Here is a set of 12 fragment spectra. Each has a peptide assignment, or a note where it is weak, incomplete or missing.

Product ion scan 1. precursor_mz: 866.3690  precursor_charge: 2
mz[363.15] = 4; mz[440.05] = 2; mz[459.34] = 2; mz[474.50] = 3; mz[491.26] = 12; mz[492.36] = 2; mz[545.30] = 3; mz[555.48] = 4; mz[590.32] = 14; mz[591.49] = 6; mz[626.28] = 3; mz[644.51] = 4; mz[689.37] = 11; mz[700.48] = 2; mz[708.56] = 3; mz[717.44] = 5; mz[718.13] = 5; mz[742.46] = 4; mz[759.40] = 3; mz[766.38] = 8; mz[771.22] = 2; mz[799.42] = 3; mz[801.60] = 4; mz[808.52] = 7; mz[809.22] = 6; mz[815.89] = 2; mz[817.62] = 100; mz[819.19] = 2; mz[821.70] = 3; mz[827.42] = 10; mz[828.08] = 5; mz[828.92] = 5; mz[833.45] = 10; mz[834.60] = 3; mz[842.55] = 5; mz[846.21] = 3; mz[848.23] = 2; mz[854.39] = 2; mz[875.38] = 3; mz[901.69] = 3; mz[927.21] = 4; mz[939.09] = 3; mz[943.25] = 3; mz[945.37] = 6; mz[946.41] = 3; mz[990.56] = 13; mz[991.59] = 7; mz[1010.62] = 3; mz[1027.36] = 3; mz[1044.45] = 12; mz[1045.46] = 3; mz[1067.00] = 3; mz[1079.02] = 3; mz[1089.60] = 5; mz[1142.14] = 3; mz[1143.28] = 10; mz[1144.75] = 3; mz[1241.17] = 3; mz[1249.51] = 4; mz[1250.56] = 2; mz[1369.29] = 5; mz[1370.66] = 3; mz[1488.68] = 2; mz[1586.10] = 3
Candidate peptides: {"SIS[+79.9663]DC[+57.0215]VDWVVQSEK": "strong, 90%", "S[+79.9663]ISDC[+57.0215]VDWVVQSEK": "very weak, 5%"}
Same sequence; the site is what is uncertain.
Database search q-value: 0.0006
Annotation under the best match: 363.15 [y3]; 491.26 [y4]; 492.36 [y4 isotope]; 590.32 [y5]; 591.49 [y5 isotope]; 689.37 [y6]; 717.44 [y12-H3PO4^2+]; 759.40 [b7-H3PO4]; 766.38 [y12^2+]; 817.62 [parent-H3PO4^2+]; 875.38 [y7]; 945.37 [b8-H3PO4]; 946.41 [b8-H3PO4 isotope]; 990.56 [y8]; 991.59 [y8 isotope]; 1044.45 [b9-H3PO4]; 1045.46 [b9-H3PO4 isotope]; 1089.60 [y9]; 1249.51 [y10]; 1250.56 [y10 isotope]

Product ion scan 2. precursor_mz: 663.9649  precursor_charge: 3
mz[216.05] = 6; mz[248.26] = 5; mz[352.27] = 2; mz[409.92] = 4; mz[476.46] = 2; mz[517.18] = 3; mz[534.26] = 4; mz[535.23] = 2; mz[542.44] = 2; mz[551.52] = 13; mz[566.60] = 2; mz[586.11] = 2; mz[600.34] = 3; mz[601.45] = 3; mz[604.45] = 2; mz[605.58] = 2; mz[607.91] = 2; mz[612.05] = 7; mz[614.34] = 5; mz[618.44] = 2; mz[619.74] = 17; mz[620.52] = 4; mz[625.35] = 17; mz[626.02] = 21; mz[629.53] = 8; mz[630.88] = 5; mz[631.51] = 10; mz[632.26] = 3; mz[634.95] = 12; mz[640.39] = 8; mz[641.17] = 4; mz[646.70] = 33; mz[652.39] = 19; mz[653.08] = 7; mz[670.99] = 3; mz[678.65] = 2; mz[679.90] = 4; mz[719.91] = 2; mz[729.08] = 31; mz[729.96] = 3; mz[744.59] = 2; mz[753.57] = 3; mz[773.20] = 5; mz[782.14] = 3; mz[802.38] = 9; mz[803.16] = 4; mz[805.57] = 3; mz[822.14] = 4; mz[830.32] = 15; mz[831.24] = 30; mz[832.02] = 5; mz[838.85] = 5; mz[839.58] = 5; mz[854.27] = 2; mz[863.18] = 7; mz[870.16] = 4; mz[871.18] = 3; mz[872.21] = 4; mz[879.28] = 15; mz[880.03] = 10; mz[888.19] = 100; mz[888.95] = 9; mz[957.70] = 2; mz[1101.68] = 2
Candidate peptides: {"SQNGFTSS[+79.9663]PADDVKVETK": "strong, 90%", "SQNGFTS[+79.9663]SPADDVKVETK": "very weak, 5%"}
Same sequence; the site is what is uncertain.
Annotation under the best match: 216.05 [b2]; 534.26 [b5]; 535.23 [b5 isotope]; 551.52 [y10^2+]; 626.02 [y11-H2O^2+ or y11-NH3^2+]; 631.51 [parent-H3PO4^3+]; 679.90 [y13-H3PO4^2+]; 729.08 [y13^2+]; 802.38 [y14^2+]; 831.24 [y15^2+]; 838.85 [y16-H3PO4^2+]; 879.28 [y16-NH3^2+ or y16-H2O^2+]; 888.19 [y16^2+ or b9-H3PO4]

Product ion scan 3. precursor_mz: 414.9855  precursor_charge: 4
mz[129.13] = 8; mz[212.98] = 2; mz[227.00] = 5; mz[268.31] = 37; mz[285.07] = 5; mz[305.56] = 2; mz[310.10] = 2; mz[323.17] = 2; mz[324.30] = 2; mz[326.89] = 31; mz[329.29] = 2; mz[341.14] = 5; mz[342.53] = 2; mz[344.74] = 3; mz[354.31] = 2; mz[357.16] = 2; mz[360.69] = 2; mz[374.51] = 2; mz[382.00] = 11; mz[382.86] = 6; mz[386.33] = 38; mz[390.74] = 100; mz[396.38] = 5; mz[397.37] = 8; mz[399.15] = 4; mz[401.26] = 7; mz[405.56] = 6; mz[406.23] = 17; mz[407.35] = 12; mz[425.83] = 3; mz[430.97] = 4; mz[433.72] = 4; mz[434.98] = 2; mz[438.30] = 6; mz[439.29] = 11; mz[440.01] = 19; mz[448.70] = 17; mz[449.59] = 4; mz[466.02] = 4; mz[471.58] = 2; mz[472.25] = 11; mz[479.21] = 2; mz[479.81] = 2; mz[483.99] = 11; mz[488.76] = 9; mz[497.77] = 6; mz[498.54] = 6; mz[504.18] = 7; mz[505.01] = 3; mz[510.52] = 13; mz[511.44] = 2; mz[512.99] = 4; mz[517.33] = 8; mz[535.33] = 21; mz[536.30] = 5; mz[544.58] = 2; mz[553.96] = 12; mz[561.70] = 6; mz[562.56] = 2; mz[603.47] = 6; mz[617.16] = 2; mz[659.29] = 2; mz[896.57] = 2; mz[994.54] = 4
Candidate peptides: {"RKS[+79.9663]VSGSLVKPPPPK": "weak, 45%", "RKSVS[+79.9663]GSLVKPPPPK": "weak, 40%", "RKSVSGS[+79.9663]LVKPPPPK": "very weak, 15%"}
Same sequence; the site is what is uncertain.
Annotation under the best match: 268.31 [y5^2+]; 285.07 [b2]; 341.14 [y3]; 354.31 [b3-H3PO4]; 382.00 [y7^2+]; 390.74 [parent-H3PO4^4+]; 399.15 [b8-H3PO4^2+]; 439.29 [b8-H2O^2+ or b13-H3PO4^3+]; 448.70 [b9-H3PO4^2+ or b8^2+]; 472.25 [b13^3+]; 488.76 [b9-H2O^2+]; 497.77 [b9^2+]; 510.52 [y10^2+]; 512.99 [b10-H3PO4^2+]; 517.33 [y5-H2O]; 535.33 [y5]; 536.30 [y5 isotope]; 553.96 [y11^2+]; 603.47 [y12^2+]; 896.57 [b9-H3PO4]; 994.54 [b9]

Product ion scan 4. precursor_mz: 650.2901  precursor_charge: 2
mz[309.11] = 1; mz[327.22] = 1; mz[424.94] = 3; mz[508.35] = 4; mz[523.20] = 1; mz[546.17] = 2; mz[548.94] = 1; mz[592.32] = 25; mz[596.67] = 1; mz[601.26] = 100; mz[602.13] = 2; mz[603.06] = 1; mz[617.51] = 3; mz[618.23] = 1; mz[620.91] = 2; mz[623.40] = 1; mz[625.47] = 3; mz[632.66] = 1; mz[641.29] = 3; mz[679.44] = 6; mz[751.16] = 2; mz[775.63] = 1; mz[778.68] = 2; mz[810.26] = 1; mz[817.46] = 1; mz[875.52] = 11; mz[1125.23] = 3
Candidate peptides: {"[+42.0106]-S[+79.9663]GGTPVGGGGYIR": "weak, 55%", "[+42.0106]-SGGT[+79.9663]PVGGGGYIR": "weak, 40%"}
Same sequence; the site is what is uncertain.
Annotation under the best match: 327.22 [b4-H3PO4]; 424.94 [b4]; 508.35 [y4]; 523.20 [b6-H3PO4]; 601.26 [parent-H3PO4^2+]; 641.29 [parent-H2O^2+]; 679.44 [y7]; 875.52 [y9]

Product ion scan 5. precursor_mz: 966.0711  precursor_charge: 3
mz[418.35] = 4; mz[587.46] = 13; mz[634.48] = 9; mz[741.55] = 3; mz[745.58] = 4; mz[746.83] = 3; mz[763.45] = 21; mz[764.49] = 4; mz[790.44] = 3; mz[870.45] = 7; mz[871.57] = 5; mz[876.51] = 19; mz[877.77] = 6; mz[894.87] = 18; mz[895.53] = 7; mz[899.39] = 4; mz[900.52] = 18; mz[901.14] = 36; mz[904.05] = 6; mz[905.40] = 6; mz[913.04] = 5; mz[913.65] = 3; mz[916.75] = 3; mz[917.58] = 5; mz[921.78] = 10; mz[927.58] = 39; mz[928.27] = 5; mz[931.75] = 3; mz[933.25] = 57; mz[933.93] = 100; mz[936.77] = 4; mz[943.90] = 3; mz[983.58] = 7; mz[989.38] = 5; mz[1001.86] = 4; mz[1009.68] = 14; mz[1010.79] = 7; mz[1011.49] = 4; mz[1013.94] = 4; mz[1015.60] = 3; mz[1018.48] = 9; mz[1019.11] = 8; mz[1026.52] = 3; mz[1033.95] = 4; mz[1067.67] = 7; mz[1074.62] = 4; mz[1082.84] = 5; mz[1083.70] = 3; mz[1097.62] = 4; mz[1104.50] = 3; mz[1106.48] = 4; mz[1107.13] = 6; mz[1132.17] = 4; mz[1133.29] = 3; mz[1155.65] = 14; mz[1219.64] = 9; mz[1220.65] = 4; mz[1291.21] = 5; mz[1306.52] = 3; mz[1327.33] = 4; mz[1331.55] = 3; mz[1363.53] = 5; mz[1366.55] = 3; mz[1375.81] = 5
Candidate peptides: {"SVDREPGELSS[+79.9663]ES[+79.9663]GSDDLIESESLAK": "weak, 45%", "SVDREPGELS[+79.9663]SES[+79.9663]GSDDLIESESLAK": "very weak, 35%", "SVDREPGELS[+79.9663]S[+79.9663]ESGSDDLIESESLAK": "very weak, 10%"}
Same sequence; the site is what is uncertain.
Annotation under the best match: 418.35 [y4]; 587.46 [b5]; 634.48 [y6]; 741.55 [b7]; 763.45 [y7]; 764.49 [y7 isotope]; 790.44 [b15-H3PO4^2+]; 870.45 [b8]; 871.57 [b8 isotope]; 876.51 [y8]; 933.25 [parent-H3PO4^3+]; 983.58 [b9]; 1013.94 [y18^2+]; 1018.48 [b19-H3PO4^2+]; 1132.17 [b20^2+]; 1155.65 [y21^2+]; 1219.64 [y11]; 1220.65 [y11 isotope]; 1291.21 [b24-H3PO4^2+]

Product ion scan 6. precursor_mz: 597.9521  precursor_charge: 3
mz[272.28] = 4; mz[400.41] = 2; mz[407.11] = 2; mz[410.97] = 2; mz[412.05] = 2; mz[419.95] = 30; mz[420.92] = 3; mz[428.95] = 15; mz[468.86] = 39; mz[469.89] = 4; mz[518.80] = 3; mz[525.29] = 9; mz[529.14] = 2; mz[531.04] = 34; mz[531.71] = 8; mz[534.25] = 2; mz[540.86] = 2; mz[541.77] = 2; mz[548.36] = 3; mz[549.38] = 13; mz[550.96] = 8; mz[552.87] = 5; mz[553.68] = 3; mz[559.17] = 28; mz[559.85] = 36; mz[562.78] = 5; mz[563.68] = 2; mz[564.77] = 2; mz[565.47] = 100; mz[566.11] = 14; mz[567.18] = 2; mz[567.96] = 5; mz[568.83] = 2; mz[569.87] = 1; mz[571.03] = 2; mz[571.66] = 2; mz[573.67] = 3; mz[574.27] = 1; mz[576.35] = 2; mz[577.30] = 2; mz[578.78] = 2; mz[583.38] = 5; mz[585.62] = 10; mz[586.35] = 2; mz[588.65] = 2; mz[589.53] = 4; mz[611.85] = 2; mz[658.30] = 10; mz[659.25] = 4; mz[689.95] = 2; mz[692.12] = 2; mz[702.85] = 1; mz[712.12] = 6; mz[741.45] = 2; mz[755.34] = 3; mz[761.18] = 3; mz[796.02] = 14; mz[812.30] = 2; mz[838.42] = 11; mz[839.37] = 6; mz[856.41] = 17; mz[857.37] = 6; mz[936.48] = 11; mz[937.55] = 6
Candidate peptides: {"RKDEEPTPFS[+79.9663]GPVPR": "strong, 95%"}
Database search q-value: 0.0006
Annotation: 272.28 [y2]; 428.95 [b7^2+]; 468.86 [y8^2+]; 518.80 [y10-H3PO4^2+]; 525.29 [y5]; 550.96 [b9^2+]; 565.47 [parent-H3PO4^3+]; 567.96 [y10^2+]; 583.38 [y11-H3PO4^2+]; 585.62 [b10-H3PO4^2+]; 658.30 [b5]; 659.25 [b5 isotope]; 712.12 [b13-H3PO4^2+]; 741.45 [y7-H3PO4]; 755.34 [b6]; 838.42 [y8-H3PO4 or b7-H2O]; 856.41 [b7]; 857.37 [b7 isotope]; 936.48 [y8]; 937.55 [y8 isotope]

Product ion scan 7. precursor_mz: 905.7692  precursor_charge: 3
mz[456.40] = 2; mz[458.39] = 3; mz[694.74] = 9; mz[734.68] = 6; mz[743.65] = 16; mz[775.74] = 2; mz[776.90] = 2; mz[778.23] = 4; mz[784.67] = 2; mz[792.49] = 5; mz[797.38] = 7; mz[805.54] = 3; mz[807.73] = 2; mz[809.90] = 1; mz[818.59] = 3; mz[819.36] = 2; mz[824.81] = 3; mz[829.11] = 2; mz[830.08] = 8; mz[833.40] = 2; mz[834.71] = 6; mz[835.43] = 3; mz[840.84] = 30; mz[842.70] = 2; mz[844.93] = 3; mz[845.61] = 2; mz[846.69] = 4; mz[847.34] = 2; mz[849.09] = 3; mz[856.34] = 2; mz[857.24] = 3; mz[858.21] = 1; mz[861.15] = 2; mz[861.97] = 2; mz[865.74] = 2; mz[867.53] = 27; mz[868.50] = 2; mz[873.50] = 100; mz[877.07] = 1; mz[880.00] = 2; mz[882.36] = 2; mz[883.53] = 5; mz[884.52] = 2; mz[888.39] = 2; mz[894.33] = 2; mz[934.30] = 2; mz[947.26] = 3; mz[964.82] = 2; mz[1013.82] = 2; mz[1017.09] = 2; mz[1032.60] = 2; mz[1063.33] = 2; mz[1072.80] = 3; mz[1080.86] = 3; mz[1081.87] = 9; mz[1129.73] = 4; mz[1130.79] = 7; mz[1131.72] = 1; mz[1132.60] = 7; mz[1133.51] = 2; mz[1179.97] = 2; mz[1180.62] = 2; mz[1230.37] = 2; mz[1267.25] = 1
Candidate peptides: {"IDKVSFDEES[+79.9663]PPKLS[+79.9663]PEAKPLTK": "very strong, 98%"}
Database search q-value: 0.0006
Annotation: 456.40 [b4]; 458.39 [y4]; 694.74 [y12^2+ or y13-H3PO4^2+]; 743.65 [y13^2+]; 776.90 [b13^2+]; 805.54 [b7]; 873.50 [parent-H3PO4^3+]; 883.53 [y8]; 884.52 [y8 isotope]; 1080.86 [b19-H3PO4^2+]; 1081.87 [y19-H3PO4^2+]; 1132.60 [b10-H3PO4]; 1133.51 [b10-H3PO4 isotope]

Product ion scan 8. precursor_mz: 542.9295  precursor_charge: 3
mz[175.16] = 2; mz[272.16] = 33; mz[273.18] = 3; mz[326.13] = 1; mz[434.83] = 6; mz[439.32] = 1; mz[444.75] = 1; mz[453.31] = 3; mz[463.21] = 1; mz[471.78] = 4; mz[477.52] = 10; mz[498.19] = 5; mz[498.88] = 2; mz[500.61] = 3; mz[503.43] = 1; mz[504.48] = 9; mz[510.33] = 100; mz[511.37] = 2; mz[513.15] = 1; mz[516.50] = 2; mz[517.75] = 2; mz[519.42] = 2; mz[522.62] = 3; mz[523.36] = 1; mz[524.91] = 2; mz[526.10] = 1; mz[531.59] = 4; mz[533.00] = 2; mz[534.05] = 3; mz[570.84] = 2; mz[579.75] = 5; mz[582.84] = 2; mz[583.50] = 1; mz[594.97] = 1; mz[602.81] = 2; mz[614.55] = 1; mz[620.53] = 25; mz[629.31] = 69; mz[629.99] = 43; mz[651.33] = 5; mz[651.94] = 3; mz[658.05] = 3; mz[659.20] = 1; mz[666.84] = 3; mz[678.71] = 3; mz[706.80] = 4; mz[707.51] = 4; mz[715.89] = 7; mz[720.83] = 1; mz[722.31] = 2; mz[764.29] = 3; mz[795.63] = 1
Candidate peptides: {"VPEHASQRPVSS[+79.9663]PR": "very strong, 98%"}
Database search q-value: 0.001
Annotation: 272.16 [y2]; 453.31 [b8^2+]; 477.52 [y13-H3PO4^3+ or y12^3+]; 498.19 [y9-H3PO4^2+]; 510.33 [parent-H3PO4^3+]; 629.31 [b12-H3PO4^2+]; 651.33 [y11^2+]; 666.84 [y12-H3PO4^2+]; 764.29 [y13^2+]

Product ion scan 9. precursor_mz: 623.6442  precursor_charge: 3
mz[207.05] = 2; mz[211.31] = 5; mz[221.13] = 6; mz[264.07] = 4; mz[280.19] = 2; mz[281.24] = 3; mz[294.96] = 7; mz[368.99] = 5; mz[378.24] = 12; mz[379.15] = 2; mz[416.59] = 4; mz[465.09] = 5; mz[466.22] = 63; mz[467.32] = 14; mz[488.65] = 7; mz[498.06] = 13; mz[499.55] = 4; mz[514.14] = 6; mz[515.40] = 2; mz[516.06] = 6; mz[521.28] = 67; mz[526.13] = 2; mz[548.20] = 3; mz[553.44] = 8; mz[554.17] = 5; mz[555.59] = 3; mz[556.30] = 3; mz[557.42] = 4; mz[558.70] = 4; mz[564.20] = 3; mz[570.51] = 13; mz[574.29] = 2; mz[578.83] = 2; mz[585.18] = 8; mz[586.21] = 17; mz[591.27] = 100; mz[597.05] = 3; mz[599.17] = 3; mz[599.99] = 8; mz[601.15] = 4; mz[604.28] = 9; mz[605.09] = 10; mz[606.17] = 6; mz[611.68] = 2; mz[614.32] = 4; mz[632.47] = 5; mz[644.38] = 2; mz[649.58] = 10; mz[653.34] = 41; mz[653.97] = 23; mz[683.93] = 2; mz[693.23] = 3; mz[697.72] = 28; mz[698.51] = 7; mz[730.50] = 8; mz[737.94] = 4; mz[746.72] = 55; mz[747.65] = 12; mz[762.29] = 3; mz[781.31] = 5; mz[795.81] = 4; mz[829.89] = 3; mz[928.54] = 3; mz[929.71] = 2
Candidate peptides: {"LPS[+79.9663]PPVAQRLPS[+79.9663]PPPR": "very strong, 99%"}
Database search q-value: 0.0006
Annotation: 211.31 [b2]; 280.19 [b3-H3PO4]; 378.24 [b3]; 379.15 [b3 isotope]; 465.09 [b9-H3PO4^2+]; 466.22 [y4]; 467.32 [y4 isotope]; 498.06 [y13^3+]; 515.40 [y9-H3PO4^2+]; 521.28 [b10-H3PO4^2+ or y14-H3PO4^3+]; 570.51 [b10^2+]; 586.21 [y15^3+]; 591.27 [parent-H3PO4^3+]; 599.99 [y10^2+]; 632.47 [y6-H3PO4]; 644.38 [b7-H3PO4]; 649.58 [y11^2+]; 653.34 [b12-H3PO4^2+ or b6-H2O]; 697.72 [y13-H3PO4^2+ or y12^2+]; 730.50 [y6]; 746.72 [y13^2+]; 928.54 [b9-H3PO4]; 929.71 [b9-H3PO4 isotope]

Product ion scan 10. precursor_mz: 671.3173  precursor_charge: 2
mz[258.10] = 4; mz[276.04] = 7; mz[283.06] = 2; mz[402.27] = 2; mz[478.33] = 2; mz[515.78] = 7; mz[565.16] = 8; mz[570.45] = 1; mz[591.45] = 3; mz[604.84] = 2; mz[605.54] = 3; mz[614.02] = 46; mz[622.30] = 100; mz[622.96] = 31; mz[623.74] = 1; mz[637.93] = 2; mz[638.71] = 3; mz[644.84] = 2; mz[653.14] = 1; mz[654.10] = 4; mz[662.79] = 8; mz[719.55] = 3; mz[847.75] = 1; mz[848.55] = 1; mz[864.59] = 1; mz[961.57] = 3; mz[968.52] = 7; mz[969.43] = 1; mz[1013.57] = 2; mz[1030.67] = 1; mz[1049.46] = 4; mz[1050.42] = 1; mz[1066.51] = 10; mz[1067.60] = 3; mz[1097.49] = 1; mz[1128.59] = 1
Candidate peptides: {"NVS[+79.9663]LEKLSDEK": "very strong, 99%"}
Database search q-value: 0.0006
Annotation: 258.10 [y2-H2O]; 276.04 [y2]; 283.06 [b3-H3PO4]; 478.33 [y4]; 515.78 [y9-H3PO4^2+]; 565.16 [y9^2+ or y10-H3PO4^2+]; 591.45 [y5]; 614.02 [y10^2+]; 622.30 [parent-H3PO4^2+]; 719.55 [y6]; 961.57 [y8]; 968.52 [b9-H3PO4]; 969.43 [b9-H3PO4 isotope]; 1030.67 [y9-H3PO4]; 1049.46 [b9-NH3]; 1050.42 [b9-NH3 isotope]; 1066.51 [b9]; 1067.60 [b9 isotope]; 1097.49 [b10-H3PO4]

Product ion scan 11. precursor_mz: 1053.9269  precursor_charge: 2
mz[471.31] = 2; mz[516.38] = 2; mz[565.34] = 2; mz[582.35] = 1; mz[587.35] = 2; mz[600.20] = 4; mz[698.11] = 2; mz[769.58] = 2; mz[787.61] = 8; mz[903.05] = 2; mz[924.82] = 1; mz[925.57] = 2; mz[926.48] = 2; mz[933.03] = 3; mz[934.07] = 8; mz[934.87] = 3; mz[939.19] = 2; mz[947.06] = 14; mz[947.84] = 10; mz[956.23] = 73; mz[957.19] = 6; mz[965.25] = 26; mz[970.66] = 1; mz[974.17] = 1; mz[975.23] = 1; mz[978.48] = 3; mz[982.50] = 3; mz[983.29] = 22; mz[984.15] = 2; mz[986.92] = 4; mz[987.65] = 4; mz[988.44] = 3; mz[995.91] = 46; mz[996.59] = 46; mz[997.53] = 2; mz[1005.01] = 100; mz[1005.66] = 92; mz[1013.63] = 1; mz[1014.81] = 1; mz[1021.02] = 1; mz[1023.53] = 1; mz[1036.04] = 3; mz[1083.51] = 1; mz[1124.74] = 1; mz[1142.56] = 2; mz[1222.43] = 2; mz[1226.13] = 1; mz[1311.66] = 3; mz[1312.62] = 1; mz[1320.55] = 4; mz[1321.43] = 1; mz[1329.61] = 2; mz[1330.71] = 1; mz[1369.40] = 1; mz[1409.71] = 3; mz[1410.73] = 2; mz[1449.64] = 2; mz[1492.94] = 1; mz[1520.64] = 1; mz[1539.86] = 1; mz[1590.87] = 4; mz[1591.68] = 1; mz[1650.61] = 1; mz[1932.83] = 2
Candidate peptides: {"S[+79.9663]GRTSEPNS[+79.9663]EDEAAGVGKR": "weak, 45%", "SGRTS[+79.9663]EPNS[+79.9663]EDEAAGVGKR": "very weak, 35%", "SGRT[+79.9663]SEPNS[+79.9663]EDEAAGVGKR": "very weak, 15%"}
Same sequence; the site is what is uncertain.
Annotation under the best match: 471.31 [b5-H3PO4]; 587.35 [y6]; 698.11 [b6]; 787.61 [y8]; 933.03 [y17-H2O^2+]; 978.48 [b9-H3PO4]; 1005.01 [parent-H3PO4^2+]; 1311.66 [y13-H3PO4]; 1320.55 [b11]; 1321.43 [b11 isotope]; 1409.71 [y13]; 1410.73 [y13 isotope]; 1932.83 [b18]

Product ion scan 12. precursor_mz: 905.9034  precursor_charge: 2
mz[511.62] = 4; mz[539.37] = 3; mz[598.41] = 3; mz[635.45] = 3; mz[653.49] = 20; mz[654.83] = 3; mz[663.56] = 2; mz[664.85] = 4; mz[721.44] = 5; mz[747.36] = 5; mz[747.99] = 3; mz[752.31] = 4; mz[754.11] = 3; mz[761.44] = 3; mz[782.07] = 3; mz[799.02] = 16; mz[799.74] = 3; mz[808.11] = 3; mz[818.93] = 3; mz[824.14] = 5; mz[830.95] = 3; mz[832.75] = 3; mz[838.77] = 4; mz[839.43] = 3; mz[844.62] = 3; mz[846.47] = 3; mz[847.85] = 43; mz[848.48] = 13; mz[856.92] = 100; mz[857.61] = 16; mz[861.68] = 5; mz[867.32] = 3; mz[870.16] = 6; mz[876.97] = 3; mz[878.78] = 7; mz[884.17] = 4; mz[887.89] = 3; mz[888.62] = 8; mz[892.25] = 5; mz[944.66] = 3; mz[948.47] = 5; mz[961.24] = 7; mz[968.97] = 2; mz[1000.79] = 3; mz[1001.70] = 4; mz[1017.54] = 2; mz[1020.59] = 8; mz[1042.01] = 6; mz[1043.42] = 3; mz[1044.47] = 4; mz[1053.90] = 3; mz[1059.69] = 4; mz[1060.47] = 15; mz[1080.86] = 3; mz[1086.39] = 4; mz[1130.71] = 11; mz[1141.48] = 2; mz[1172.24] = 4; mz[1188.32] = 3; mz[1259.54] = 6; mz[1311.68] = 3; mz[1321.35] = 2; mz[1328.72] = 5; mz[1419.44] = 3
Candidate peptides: {"LSALS[+79.9663]GSS[+79.9663]PVVNFGTSK": "moderate, 80%", "LS[+79.9663]ALSGSS[+79.9663]PVVNFGTSK": "very weak, 10%", "LSALSGS[+79.9663]S[+79.9663]PVVNFGTSK": "very weak, 5%"}
Same sequence; the site is what is uncertain.
Annotation under the best match: 539.37 [y5]; 598.41 [b7-H3PO4]; 653.49 [y6]; 752.31 [y7]; 856.92 [parent-H3PO4^2+]; 948.47 [y9]; 1017.54 [y10-H3PO4]; 1060.47 [b11-H3PO4]; 1259.54 [y12]; 1328.72 [y13-H3PO4]; 1419.44 [b13]

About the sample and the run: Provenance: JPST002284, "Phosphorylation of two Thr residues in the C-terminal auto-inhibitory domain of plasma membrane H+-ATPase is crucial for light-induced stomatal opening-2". Biological source: Arabidopsis thaliana. Phosphoproteome analysis of Arabidopsis guard cell protoplasts from wild type and phot1-5 phot2-1 mutant, kept under red light with or without a blue light pulse. The aim is to find which H+-ATPase sites are phosphorylated in response to blue light in a phototropin-dependent way. Guard cell protoplasts, TCA precipitation, urea lysis, reduction/alkylation, Lys-C/trypsin digestion, HAMMOC titania phosphopeptide enrichment, nanoLC C18 (80 min gradient), LTQ-Orbitrap DDA. The sample was digested using trypsin. Mass spectrometer used: LTQ Orbitrap. Fragment tolerance: 0.5 m/z.